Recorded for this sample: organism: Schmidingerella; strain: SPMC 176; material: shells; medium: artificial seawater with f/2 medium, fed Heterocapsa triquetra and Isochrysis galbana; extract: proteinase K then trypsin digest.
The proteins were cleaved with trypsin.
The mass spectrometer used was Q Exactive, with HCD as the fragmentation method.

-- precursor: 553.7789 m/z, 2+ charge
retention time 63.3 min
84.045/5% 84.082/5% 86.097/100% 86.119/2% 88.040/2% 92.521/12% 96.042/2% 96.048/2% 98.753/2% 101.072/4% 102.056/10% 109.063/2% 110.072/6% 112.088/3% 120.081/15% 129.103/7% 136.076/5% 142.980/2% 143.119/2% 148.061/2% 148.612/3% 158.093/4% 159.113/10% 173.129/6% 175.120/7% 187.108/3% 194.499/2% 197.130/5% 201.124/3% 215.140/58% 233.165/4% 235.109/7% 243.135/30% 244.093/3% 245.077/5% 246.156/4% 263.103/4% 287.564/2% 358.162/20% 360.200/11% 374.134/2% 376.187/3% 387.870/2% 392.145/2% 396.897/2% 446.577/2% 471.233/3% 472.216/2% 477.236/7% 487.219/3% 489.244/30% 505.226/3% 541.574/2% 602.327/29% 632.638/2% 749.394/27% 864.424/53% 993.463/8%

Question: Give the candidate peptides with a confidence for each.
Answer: LEDFIENAR [99%]

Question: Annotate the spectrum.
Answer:
175.120  y1
246.156  y2
360.200  y3
489.244  y4
602.327  y5
749.394  y6
864.424  y7
993.463  y8
243.135  b2
358.162  b3
505.226  b4
158.093  y1-NH3
471.233  y4-H2O
472.216  y4-NH3
487.219  b4-H2O
215.140  a2
477.236  a4
235.109  int. DF-CO
244.093  int. EN
245.077  int. ED
263.103  int. DF
374.134  int. EDF-H2O
376.187  int. DFI
392.145  int. EDF
84.045  immonium E-H2O
86.097  immonium L/I
88.040  immonium D
102.056  immonium E
112.088  immonium R-NH3
120.081  immonium F

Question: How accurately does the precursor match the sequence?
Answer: Computed m/z 553.7775, giving +2.6 ppm error.